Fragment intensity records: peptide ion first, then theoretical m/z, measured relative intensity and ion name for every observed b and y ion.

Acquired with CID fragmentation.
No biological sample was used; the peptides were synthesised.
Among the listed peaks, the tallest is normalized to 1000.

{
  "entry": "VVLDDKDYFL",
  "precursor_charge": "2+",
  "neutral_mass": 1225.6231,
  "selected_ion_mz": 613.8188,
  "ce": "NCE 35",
  "ms2": {"199.144": [190, "b2+"], "279.170": [173, "y2+"], "312.228": [68, "b3+"], "343.181": [3, "y5++"], "393.206": [2, "b7++"], "427.255": [51, "b4+"], "442.234": [14, "y3+"], "458.208": [3, "y7++"], "474.737": [27, "b8++"], "514.750": [227, "y8++"], "542.282": [62, "b5+"], "548.271": [443, "b9++"], "557.261": [28, "y4+"], "564.285": [36, "y9++"], "670.377": [24, "b6+"], "685.356": [29, "y5+"], "785.404": [38, "b7+"], "800.383": [103, "y6+"], "915.409": [288, "y7+"], "948.467": [450, "b8+"], "1028.494": [1000, "y8+"], "1095.536": [414, "b9+"], "1127.562": [17, "y9+"]}
}

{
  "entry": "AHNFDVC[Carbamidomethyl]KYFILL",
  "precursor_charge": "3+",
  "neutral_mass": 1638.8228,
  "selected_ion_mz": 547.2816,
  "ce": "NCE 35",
  "ms2": {"209.103": [1, "b2+"], "235.611": [1, "b4++"], "245.186": [48, "y2+"], "293.124": [1, "b5++"], "323.146": [1, "b3+"], "342.659": [6, "b6++"], "358.270": [6, "y3+"], "422.674": [4, "b7++"], "470.215": [7, "b4+"], "478.767": [9, "y7++"], "486.721": [7, "b8++"], "505.338": [6, "y4+"], "528.302": [5, "y8++"], "568.253": [6, "b9++"], "585.242": [8, "b5+"], "641.787": [58, "b10++"], "659.349": [1, "y10++"], "668.402": [6, "y5+"], "684.310": [21, "b6+"], "698.329": [514, "b11++"], "716.371": [1, "y11++"], "754.871": [1000, "b12++"], "796.497": [5, "y6+"], "844.341": [10, "b7+"], "956.527": [5, "y7+"], "972.436": [1, "b8+"], "1135.499": [1, "b9+"], "1282.567": [1, "b10+"], "1395.651": [1, "b11+"]}
}

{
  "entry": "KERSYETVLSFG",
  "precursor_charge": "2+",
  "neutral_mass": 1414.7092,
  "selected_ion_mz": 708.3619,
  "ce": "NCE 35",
  "ms2": {"223.108": [91, "y2+"], "258.145": [17, "b2+"], "310.140": [74, "y3+"], "397.196": [24, "b6++"], "414.246": [25, "b3+"], "423.224": [81, "y4+"], "447.719": [39, "b7++"], "497.254": [168, "b8++"], "501.278": [42, "b4+"], "522.292": [49, "y5+"], "553.796": [489, "b9++"], "579.793": [129, "y10++"], "597.312": [550, "b10++"], "623.340": [56, "y6+"], "644.314": [309, "y11++"], "664.341": [118, "b5+"], "670.846": [1000, "b11++"], "752.383": [20, "y7+"], "793.384": [118, "b6+"], "894.432": [68, "b7+"], "915.446": [6, "y8+"], "993.500": [391, "b8+"], "1002.478": [6, "y9+"], "1106.584": [375, "b9+"], "1158.579": [47, "y10+"], "1193.616": [72, "b10+"], "1287.622": [41, "y11+"]}
}

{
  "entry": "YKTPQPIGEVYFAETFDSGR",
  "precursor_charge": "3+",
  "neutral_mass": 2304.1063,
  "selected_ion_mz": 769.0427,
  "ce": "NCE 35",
  "ms2": {"232.140": [15, "y2+"], "291.138": [27, "y5++"], "292.166": [111, "b2+"], "309.666": [10, "b5++"], "319.172": [202, "y3+"], "358.192": [19, "b6++"], "393.213": [90, "b3+"], "406.183": [7, "y7++"], "414.734": [47, "b7++"], "434.199": [349, "y4+"], "441.701": [14, "y8++"], "443.245": [60, "b8++"], "490.266": [41, "b4+"], "515.235": [81, "y9++"], "557.301": [169, "b10++"], "581.268": [772, "y5+"], "596.767": [213, "y10++"], "618.325": [269, "b5+"], "638.832": [183, "b11++"], "682.315": [839, "y6+"], "710.823": [105, "y12++"], "712.366": [528, "b12++"], "715.377": [74, "b6+"], "739.333": [301, "y13++"], "747.885": [499, "b13++"], "811.358": [929, "y7+"], "812.406": [525, "b14++"], "828.461": [180, "b7+"], "844.402": [630, "y15++"], "862.930": [183, "b15++"], "882.395": [1000, "y8+"], "885.483": [88, "b8+"], "908.431": [51, "y16++"], "956.957": [235, "y17++"], "993.978": [333, "b17++"], "1007.481": [239, "y18++"], "1014.525": [115, "b9+"], "1029.464": [674, "y9+"], "1066.005": [46, "b19++"], "1071.529": [23, "y19++"], "1113.594": [231, "b10+"], "1192.527": [333, "y10+"], "1276.657": [175, "b11+"], "1291.595": [33, "y11+"], "1420.638": [4, "y12+"], "1423.726": [36, "b12+"], "1477.659": [40, "y13+"], "1494.763": [17, "b13+"], "1623.805": [4, "b14+"], "1687.796": [4, "y15+"], "1871.921": [2, "b16+"]}
}

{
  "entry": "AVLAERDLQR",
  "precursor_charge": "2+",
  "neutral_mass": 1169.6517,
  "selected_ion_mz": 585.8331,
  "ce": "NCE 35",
  "ms2": {"171.113": [27, "b2+"], "175.119": [100, "y1+"], "284.197": [48, "b3+"], "303.178": [35, "y2+"], "344.198": [225, "y5++"], "355.234": [36, "b4+"], "378.206": [18, "b7++"], "408.720": [5, "y6++"], "416.262": [843, "y3+"], "434.748": [10, "b8++"], "444.238": [28, "y7++"], "484.277": [24, "b5+"], "498.777": [6, "b9++"], "500.780": [82, "y8++"], "531.289": [271, "y4+"], "640.378": [48, "b6+"], "687.390": [32, "y5+"], "755.405": [1000, "b7+"], "816.432": [16, "y6+"], "868.489": [70, "b8+"], "887.469": [11, "y7+"], "996.547": [286, "b9+"], "1000.553": [10, "y8+"]}
}

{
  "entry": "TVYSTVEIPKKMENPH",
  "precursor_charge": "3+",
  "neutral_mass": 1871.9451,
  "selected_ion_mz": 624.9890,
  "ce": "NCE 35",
  "ms2": {"184.090": [1, "y3++"], "201.123": [29, "b2+"], "253.130": [17, "y2+"], "314.131": [1, "y5++"], "364.187": [7, "b3+"], "367.172": [4, "y3+"], "378.179": [2, "y6++"], "442.226": [1, "y7++"], "451.219": [5, "b4+"], "490.753": [13, "y8++"], "496.215": [5, "y4+"], "547.295": [24, "y9++"], "552.266": [11, "b5+"], "611.816": [21, "y10++"], "627.255": [1, "y5+"], "651.335": [1, "b6+"], "661.350": [30, "y11++"], "689.376": [4, "b12++"], "711.874": [20, "y12++"], "753.897": [8, "b13++"], "755.350": [74, "y6+"], "755.390": [74, "y13++"], "780.377": [4, "b7+"], "810.919": [7, "b14++"], "836.922": [1000, "y14++"], "859.445": [29, "b15++"], "883.445": [2, "y7+"], "886.456": [7, "y15++"], "893.461": [2, "b8+"], "980.498": [6, "y8+"], "990.514": [1, "b9+"], "1093.582": [6, "y9+"], "1118.609": [1, "b10+"], "1222.625": [1, "y10+"], "1246.704": [1, "b11+"], "1321.693": [1, "y11+"], "1422.741": [1, "y12+"]}
}

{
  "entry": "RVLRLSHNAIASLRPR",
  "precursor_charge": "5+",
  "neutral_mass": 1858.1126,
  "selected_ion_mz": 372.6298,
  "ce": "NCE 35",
  "ms2": {"136.589": [3, "y2++"], "143.429": [1, "y3+++"], "175.119": [20, "y1+"], "175.792": [4, "b4+++"], "181.124": [1, "y4+++"], "185.134": [14, "b3++"], "210.134": [1, "y5+++"], "213.487": [4, "b5+++"], "214.640": [3, "y3++"], "233.814": [5, "y6+++"], "242.498": [3, "b6+++"], "256.177": [7, "b2+"], "263.185": [21, "b4++"], "271.182": [18, "y4++"], "271.508": [18, "y7+++"], "272.172": [36, "y2+"], "288.184": [90, "b7+++"], "295.187": [5, "y8+++"], "314.698": [69, "y5++"], "319.727": [11, "b5++"], "326.198": [540, "b8+++"], "333.202": [31, "y9+++"], "350.217": [1000, "y6++"], "378.888": [28, "y10+++"], "387.572": [13, "b10+++"], "406.759": [719, "y7++"], "411.251": [32, "b11+++"], "428.273": [18, "y3+"], "431.772": [578, "b7++"], "440.262": [52, "b12+++"], "442.277": [295, "y8++"], "445.593": [25, "y12+++"], "488.794": [141, "b8++"], "499.299": [175, "y9++"], "524.312": [230, "b9++"], "529.990": [10, "b14+++"], "535.322": [7, "y14+++"], "541.357": [5, "y4+"], "562.341": [7, "b15+++"], "568.344": [6, "y15+++"], "580.854": [6, "b10++"], "611.344": [11, "y11++"], "616.373": [4, "b11++"], "628.389": [6, "y5+"], "638.446": [2, "b5+"], "659.889": [3, "b12++"], "667.886": [1, "y12++"], "699.426": [5, "y6+"], "716.431": [1, "b13++"], "725.478": [2, "b6+"], "794.481": [1, "b14++"], "812.510": [1, "y7+"], "976.580": [1, "b8+"]}
}

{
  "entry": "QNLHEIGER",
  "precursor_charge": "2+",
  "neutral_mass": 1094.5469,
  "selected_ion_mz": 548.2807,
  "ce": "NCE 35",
  "ms2": {"175.119": [247, "y1+"], "243.109": [208, "b2+"], "247.130": [35, "b4++"], "302.158": [90, "y5++"], "304.162": [127, "y2+"], "356.193": [234, "b3+"], "361.183": [767, "y3+"], "368.193": [19, "b6++"], "370.688": [401, "y6++"], "427.230": [376, "y7++"], "461.225": [38, "b8++"], "474.267": [1000, "y4+"], "484.251": [268, "y8++"], "493.252": [155, "b4+"], "603.310": [717, "y5+"], "622.294": [189, "b5+"], "735.378": [235, "b6+"], "740.369": [974, "y6+"], "853.453": [518, "y7+"], "921.442": [172, "b8+"], "967.496": [49, "y8+"]}
}

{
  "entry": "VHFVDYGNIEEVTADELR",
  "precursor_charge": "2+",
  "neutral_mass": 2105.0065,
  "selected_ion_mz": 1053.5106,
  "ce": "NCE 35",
  "ms2": {"384.203": [333, "b3+"], "417.246": [143, "y3+"], "483.271": [124, "b4+"], "523.259": [9, "b9++"], "531.259": [2, "y9++"], "532.273": [133, "y4+"], "598.298": [266, "b5+"], "603.310": [188, "y5+"], "652.301": [14, "b11++"], "673.333": [7, "y12++"], "704.357": [630, "y6+"], "752.359": [19, "b13++"], "754.865": [13, "y13++"], "761.362": [402, "b6+"], "787.878": [20, "b14++"], "803.426": [346, "y7+"], "812.378": [22, "y14++"], "818.383": [158, "b7+"], "845.391": [7, "b15++"], "861.913": [11, "y15++"], "909.913": [14, "b16++"], "932.426": [630, "b8+"], "932.468": [630, "y8+"], "935.447": [49, "y16++"], "1003.976": [602, "y17++"], "1045.510": [214, "b9+"], "1061.511": [535, "y9+"], "1174.553": [543, "b10+"], "1174.595": [543, "y10+"], "1288.638": [301, "y11+"], "1303.595": [196, "b11+"], "1345.659": [1000, "y12+"], "1402.664": [405, "b12+"], "1503.711": [120, "b13+"], "1508.723": [735, "y13+"], "1574.749": [95, "b14+"], "1623.750": [626, "y14+"], "1689.776": [117, "b15+"], "1722.818": [396, "y15+"], "1818.818": [70, "b16+"], "1869.886": [610, "y16+"], "1931.902": [77, "b17+"]}
}

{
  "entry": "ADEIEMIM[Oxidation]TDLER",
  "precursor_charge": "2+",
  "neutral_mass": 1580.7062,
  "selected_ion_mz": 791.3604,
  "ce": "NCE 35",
  "ms2": {"304.162": [122, "y2+"], "316.114": [185, "b3+"], "417.246": [212, "y3+"], "429.198": [206, "b4+"], "447.223": [34, "y7++"], "512.744": [55, "y8++"], "532.273": [344, "y4+"], "558.241": [338, "b5+"], "577.265": [54, "y9++"], "633.320": [665, "y5+"], "689.281": [512, "b6+"], "698.328": [220, "y11++"], "780.356": [1000, "y6+"], "802.365": [223, "b7+"], "893.440": [780, "y7+"], "949.401": [380, "b8+"], "1024.480": [853, "y8+"], "1050.448": [185, "b9+"], "1153.523": [723, "y9+"], "1165.475": [150, "b10+"], "1266.607": [81, "y10+"], "1278.559": [160, "b11+"], "1395.649": [14, "y11+"], "1407.602": [187, "b12+"]}
}